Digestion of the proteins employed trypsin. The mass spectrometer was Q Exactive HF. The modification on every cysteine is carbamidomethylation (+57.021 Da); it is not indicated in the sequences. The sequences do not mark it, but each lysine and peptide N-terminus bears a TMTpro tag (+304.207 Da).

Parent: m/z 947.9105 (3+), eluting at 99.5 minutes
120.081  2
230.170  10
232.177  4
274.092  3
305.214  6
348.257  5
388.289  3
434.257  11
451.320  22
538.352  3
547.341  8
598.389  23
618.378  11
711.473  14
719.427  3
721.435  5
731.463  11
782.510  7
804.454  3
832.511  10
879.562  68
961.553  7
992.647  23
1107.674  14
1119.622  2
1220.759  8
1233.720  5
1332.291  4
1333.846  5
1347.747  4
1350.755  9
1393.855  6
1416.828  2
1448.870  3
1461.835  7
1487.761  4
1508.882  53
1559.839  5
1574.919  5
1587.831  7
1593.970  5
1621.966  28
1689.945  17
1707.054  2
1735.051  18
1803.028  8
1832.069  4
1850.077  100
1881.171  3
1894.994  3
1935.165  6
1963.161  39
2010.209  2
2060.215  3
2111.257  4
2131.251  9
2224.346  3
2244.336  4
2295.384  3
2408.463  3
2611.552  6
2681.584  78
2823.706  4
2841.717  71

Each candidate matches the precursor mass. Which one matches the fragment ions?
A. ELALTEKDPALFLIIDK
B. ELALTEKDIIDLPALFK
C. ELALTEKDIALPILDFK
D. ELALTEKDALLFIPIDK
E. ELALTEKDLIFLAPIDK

B, i.e. ELALTEKDIIDLPALFK. The matched b and y ions number 17 for A, 31 for B, 21 for C, 17 for D and 21 for E.

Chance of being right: 99%
Peaks accounted for: immonium F = 120.081, tag ion = 305.214, b1 = 434.257, y1 = 451.320, b2 = 547.341, y2 = 598.389, b3 = 618.378, y3 = 711.473, b4 = 731.463, y4 = 782.510, b5 = 832.511, y5 = 879.562, b6 = 961.553, y6 = 992.647, y7 = 1107.674, y8 = 1220.759, y9 = 1333.846, b7 = 1393.855, y10 = 1448.870, b8 = 1508.882, a9 = 1593.970, b9 = 1621.966, a10 = 1707.054, b10 = 1735.051, b11-H2O = 1832.069, b11 = 1850.077, y11 = 1881.171, a12 = 1935.165, b12 = 1963.161, y12 = 2010.209, b13 = 2060.215, y13 = 2111.257, b14 = 2131.251, y14 = 2224.346, b15 = 2244.336, y15 = 2295.384, y16 = 2408.463, prec = 2841.717